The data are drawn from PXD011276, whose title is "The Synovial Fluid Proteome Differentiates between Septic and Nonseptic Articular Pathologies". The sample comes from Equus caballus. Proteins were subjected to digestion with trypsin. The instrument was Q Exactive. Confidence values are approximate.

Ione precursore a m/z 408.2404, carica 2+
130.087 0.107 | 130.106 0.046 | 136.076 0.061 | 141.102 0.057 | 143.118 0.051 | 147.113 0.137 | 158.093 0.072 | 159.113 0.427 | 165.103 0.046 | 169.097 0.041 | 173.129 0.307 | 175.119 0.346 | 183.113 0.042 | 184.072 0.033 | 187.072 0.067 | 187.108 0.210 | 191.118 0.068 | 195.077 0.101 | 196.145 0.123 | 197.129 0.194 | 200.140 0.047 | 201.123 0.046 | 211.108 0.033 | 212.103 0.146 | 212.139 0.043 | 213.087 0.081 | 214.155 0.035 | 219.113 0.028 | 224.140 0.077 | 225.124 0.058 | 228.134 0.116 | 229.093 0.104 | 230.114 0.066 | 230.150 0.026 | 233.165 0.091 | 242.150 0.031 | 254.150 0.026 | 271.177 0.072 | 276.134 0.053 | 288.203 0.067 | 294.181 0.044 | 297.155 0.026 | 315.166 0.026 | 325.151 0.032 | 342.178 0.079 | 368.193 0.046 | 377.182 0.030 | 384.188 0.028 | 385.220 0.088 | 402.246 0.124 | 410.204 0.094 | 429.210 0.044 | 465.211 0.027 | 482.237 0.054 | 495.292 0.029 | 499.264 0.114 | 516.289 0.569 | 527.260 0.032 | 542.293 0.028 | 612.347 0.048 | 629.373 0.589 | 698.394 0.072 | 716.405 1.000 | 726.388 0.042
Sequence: VSLNNLR
Conf.: 99%
Chemical formula: C34H62N12O11
Monoisotopic mass: 814.4661 Da
Error: +0.2 ppm
Cleavages seen: 6 of 6
Order not shown by the fragments: none
Annotation: 158.093: y1-NH3 | 159.113: a2 | 169.097: b2-H2O | 173.129: internal-SL-CO | 175.119: y1 | 183.113: internal-SL-H2O | 187.108: b2 | 200.140: internal-LN-CO | 201.123: internal-SL | 228.134: internal-LN | 229.093: internal-NN | 271.177: y2-NH3 | 288.203: y2 | 297.155: internal-SLN-H2O | 315.166: internal-SLN | 342.178: internal-LNN | 385.220: y3-NH3 | 402.246: y3 | 429.210: internal-SLNN | 499.264: y4-NH3 | 516.289: y4 | 612.347: y5-NH3 | 629.373: y5 | 698.394: y6-H2O | 716.405: y6